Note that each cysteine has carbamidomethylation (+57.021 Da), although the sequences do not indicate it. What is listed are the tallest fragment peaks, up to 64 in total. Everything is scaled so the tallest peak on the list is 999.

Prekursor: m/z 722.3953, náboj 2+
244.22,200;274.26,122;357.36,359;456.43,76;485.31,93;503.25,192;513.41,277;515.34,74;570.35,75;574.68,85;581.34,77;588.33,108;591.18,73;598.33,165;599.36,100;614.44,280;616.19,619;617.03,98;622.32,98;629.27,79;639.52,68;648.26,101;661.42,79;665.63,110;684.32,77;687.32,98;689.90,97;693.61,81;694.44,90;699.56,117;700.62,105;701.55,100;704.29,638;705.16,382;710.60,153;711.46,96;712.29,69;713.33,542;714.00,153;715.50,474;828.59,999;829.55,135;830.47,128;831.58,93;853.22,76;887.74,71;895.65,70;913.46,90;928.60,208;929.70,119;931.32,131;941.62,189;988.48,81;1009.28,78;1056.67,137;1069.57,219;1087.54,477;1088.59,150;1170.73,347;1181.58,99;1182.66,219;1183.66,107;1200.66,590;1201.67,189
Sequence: SWNDILTTGVLPK
Assignment confidence: firm
PTMs: none
Molecular formula: C66H106N16O20
Bond coverage: 10 of 12
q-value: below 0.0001
Measured neutral mass: 1442.776 Da
Annotation:
244.22,200 "y2+";274.26,122 "b2+";357.36,359 "y3+";456.43,76 "y4+";485.31,93 "b4-H2O+";503.25,192 "b4+";513.41,277 "y5+";515.34,74 "none";570.35,75 "none";574.68,85 "none";581.34,77 "none";588.33,108 "a5+";591.18,73 "none";598.33,165 "b5-H2O+";599.36,100 "none";614.44,280 "y6+";616.19,619 "b5+";617.03,98 "b5+ M+1";622.32,98 "none";629.27,79 "none";639.52,68 "none";648.26,101 "none";661.42,79 "none";665.63,110 "none";684.32,77 "none";687.32,98 "none";689.90,97 "none";693.61,81 "none";694.44,90 "none";699.56,117 "none";700.62,105 "none";701.55,100 "none";704.29,638 "none";705.16,382 "none";710.60,153 "none";711.46,96 "none";712.29,69 "none";713.33,542 "precursor-H2O++";714.00,153 "none";715.50,474 "y7+";828.59,999 "y8+";829.55,135 "y8+ M+1";830.47,128 "none";831.58,93 "none";853.22,76 "none";887.74,71 "none";895.65,70 "none";913.46,90 "b8-H2O+";928.60,208 "none";929.70,119 "none";931.32,131 "none";941.62,189 "y9+";988.48,81 "b9+";1009.28,78 "none";1056.67,137 "y10+";1069.57,219 "b10-H2O+";1087.54,477 "b10+";1088.59,150 "b10+ M+1";1170.73,347 "y11+";1181.58,99 "none";1182.66,219 "b11-H2O+";1183.66,107 "none";1200.66,590 "b11+";1201.67,189 "b11+ M+1"

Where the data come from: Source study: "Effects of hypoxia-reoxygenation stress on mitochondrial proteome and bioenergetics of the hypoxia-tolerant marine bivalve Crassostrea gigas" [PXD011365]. Organism of origin: Magallana gigas. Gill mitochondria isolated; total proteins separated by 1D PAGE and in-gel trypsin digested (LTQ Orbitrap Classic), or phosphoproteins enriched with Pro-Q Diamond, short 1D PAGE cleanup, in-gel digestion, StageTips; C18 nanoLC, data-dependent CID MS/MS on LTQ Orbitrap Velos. Sample conditions: material: gill mitochondria; extract: phosphoprotein-enriched mitochondrial proteins. Proteins were cut into peptides with trypsin. Low-resolution MS/MS; allow 0.5 m/z on fragment masses.